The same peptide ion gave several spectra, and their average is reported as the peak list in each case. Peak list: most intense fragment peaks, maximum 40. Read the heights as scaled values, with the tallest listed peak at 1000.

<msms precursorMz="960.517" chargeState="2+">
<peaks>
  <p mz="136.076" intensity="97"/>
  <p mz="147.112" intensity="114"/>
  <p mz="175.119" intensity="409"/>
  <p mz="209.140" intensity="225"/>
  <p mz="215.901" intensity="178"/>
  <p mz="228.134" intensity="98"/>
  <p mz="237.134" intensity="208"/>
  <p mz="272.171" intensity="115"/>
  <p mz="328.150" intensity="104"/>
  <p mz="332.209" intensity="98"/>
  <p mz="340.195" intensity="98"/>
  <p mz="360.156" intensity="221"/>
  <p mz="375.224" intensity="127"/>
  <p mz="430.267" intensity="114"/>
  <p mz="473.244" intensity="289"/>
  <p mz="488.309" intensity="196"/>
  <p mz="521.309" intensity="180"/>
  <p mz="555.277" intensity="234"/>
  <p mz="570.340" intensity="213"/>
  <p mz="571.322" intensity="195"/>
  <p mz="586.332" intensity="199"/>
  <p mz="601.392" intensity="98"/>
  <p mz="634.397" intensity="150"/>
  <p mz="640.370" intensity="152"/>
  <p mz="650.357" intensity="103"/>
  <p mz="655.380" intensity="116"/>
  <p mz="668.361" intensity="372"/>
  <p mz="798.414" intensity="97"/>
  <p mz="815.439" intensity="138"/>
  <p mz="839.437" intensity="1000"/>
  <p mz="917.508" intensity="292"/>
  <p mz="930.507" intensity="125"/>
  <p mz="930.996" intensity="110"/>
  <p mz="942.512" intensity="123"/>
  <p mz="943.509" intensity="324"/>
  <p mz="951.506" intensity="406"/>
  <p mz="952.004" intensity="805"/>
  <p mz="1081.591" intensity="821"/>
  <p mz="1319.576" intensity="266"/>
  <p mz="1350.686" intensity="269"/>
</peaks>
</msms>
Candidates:
1. HVLLADETVC[+71.0371]IGPAPSVK: very likely
Elemental formula: C85H142N22O26S
Theoretical neutral mass: 1919.0186 Da
Bonds covered: 5 of 17
Protein match: Biotin carboxylase (accC, P24182)
Residues: 41-58
Residues whose order the peaks leave open: H1-V2, L3-V9, C10-I11, G12-A14, P15-V17
Assigned peaks: 147.112 -> y1, 430.267 -> y4, 655.380 -> y7, 942.512 -> y9, 237.134 -> b2, 332.209 -> b3-H2O, 209.140 -> a2, 951.506 -> parent-H2O(2+), 952.004 -> parent-NH3(2+)

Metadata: Origin (species): Escherichia coli. Dissociation method: HCD.